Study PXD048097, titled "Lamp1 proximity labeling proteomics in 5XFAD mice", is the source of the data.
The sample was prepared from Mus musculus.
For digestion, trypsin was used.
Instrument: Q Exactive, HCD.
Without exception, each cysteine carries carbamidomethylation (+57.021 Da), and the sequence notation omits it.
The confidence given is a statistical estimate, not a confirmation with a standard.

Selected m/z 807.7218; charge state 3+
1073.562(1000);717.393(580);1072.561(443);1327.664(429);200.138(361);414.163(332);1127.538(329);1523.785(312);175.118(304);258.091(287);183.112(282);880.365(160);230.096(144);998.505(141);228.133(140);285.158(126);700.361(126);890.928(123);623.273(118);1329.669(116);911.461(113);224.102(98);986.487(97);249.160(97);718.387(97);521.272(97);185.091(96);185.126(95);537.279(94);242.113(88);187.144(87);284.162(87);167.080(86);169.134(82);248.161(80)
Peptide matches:
  QVGPSGDPCPVSLESGHPVSWTK [0.99]
Mods: only the fixed ones
Elemental formula: C105H161N29O35S
Mass error: +0.2 ppm
Share of listed intensity explained: 54%
Backbone bonds with an ion: 9 of 22
Source protein: Methionine--tRNA ligase, mitochondrial (Mars2, Q499X9)
Residues: 178-200
Species: Mus musculus
Precursor neutral mass: 2420.144 Da
Stretches of unproven order: Q1-V2, P4-C9, P10-V11, S12-L13, S15-H17, P18-V19, S20-W21, T22-K23
Fragment matches:
* 167.08 = internal PS-H2O
* 185.09 = internal PS
* 200.14 = a2
* 224.10 = internal GPS-H2O
* 228.13 = b2
* 230.10 = internal PC-CO
* 242.11 = internal GPS
* 248.16 = y2
* 258.09 = internal PC
* 284.16 = internal PVS
* 285.16 = b3
* 521.27 = y4
* 623.27 = b7-H2O
* 700.36 = y6-NH3
* 717.39 = y6
* 880.37 = b9-H2O
* 998.51 = y9
* 1127.54 = y10
* 1327.66 = y12
* 1523.79 = y14